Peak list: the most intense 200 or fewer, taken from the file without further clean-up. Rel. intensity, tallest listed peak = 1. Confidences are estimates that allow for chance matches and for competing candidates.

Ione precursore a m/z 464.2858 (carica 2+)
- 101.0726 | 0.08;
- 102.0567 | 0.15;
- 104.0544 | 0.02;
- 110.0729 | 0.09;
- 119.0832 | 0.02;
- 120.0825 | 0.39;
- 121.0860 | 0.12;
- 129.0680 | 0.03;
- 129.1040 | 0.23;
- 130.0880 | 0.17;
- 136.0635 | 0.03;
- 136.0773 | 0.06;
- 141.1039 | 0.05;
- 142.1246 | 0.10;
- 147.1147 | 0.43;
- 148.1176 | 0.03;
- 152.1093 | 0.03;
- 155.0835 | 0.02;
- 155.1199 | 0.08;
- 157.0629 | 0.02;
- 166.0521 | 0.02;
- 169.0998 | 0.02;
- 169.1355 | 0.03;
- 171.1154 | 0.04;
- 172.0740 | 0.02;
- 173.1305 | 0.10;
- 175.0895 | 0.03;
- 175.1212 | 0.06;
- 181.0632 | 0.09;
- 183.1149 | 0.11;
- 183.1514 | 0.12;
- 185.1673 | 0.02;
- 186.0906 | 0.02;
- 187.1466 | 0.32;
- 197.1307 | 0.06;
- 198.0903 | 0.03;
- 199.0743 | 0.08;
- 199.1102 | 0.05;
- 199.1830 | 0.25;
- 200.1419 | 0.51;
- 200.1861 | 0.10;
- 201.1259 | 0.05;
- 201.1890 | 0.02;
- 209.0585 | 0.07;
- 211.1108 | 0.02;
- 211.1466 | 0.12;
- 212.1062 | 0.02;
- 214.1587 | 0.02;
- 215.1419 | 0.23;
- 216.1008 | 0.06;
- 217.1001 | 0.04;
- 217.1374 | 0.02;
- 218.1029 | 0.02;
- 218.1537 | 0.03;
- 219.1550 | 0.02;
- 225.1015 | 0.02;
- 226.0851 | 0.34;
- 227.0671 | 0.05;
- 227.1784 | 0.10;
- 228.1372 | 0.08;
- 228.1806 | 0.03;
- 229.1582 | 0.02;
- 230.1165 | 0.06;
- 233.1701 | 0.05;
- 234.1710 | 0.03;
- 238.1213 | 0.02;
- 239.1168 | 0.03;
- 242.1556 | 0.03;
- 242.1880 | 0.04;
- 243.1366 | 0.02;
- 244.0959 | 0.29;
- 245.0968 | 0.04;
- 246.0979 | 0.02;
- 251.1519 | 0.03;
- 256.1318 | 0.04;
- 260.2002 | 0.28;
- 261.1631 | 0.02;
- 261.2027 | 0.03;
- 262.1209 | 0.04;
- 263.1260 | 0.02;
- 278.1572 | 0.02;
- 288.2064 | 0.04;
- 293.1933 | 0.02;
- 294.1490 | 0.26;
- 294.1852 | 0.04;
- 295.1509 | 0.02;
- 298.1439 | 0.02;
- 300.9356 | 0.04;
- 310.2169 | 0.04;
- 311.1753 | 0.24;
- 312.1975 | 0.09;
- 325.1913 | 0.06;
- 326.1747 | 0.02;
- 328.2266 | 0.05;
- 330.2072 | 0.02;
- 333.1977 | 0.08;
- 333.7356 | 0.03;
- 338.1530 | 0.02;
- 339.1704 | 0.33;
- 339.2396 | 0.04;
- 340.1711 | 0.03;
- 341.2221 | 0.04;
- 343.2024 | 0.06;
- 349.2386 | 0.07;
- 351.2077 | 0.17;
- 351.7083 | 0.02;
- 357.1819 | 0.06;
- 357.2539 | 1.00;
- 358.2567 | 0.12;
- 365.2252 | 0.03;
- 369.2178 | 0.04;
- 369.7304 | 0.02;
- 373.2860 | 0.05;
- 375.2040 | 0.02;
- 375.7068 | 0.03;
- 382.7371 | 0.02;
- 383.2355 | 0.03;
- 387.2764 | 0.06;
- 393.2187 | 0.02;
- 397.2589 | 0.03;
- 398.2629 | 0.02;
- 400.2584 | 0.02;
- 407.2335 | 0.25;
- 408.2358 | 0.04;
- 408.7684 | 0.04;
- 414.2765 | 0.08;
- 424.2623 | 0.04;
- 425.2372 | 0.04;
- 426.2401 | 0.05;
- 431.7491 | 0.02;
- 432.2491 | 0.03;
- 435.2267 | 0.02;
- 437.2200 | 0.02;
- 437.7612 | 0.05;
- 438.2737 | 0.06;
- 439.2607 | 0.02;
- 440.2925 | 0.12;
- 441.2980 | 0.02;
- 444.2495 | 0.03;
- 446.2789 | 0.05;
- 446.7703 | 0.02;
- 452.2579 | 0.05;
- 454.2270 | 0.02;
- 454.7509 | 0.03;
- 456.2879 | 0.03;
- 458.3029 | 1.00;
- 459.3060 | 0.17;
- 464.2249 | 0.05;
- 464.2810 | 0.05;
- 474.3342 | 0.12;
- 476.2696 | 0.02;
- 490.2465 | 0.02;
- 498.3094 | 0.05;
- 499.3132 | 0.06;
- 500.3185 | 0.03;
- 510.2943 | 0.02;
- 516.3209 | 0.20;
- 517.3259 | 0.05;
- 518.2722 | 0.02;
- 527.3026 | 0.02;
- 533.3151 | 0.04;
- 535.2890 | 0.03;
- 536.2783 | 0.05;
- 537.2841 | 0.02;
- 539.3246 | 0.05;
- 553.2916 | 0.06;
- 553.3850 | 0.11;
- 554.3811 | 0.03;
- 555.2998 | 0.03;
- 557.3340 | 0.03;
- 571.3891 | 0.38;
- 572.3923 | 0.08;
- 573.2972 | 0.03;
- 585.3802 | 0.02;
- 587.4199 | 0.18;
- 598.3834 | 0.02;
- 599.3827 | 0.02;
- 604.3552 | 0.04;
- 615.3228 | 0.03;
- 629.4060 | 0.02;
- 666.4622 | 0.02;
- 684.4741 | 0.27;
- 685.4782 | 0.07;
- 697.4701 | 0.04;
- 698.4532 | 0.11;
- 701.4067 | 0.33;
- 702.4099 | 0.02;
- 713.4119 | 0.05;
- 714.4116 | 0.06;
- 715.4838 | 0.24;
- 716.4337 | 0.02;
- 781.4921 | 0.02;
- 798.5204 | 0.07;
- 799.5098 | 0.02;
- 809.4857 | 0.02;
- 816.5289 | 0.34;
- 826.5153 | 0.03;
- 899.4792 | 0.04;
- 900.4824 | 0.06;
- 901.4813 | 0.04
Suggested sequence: ENLLTPLK [very high, 99%]
Modifications: none
Matched intensity: 38%
Bond coverage: 7 of 7
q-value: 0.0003
Order taken from the database: none
Fragment assignments: a1 at 102.0567, y1-H2O at 129.1040, y1-NH3 at 130.0880, y1 at 147.1147, y1 isotope at 148.1176, a2 at 216.1008, b2-H2O at 226.0851, b2-NH3 at 227.0671, y2-H2O at 242.1880, b2 at 244.0959, b2 isotope at 245.0968, b2 2nd isotope at 246.0979, y2 at 260.2002, y2 isotope at 261.2027, internal LTP-H2O at 294.1852, internal LLT-H2O at 310.2169, internal LTP at 312.1975, internal LLT at 328.2266, y6-H2O++ at 333.7356, b3-H2O at 339.1704, b3-H2O isotope at 340.1711, internal NLL at 341.2221, b3 at 357.1819, y3 at 357.2539, y3 isotope at 358.2567, y4-H2O at 440.2925, y4-H2O isotope at 441.2980, b4-H2O at 452.2579, y4 at 458.3029, y4 isotope at 459.3060, y5 at 571.3891, y5 isotope at 572.3923, y6-H2O at 666.4622, y6 at 684.4741, y6 isotope at 685.4782, y7-NH3 at 781.4921, y7 at 798.5204

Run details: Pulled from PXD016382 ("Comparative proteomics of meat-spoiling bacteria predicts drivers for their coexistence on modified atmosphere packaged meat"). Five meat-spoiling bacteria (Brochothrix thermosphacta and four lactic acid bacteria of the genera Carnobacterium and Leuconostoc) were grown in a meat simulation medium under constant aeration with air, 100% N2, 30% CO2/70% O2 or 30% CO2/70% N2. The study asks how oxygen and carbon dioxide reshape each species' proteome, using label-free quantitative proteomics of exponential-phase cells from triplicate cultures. The sample: material: bacterial cells; medium: meat simulation medium; time: exponential growth phase. Protease used: trypsin. MS2 spectra: HCD, acquired on Q Exactive HF-X.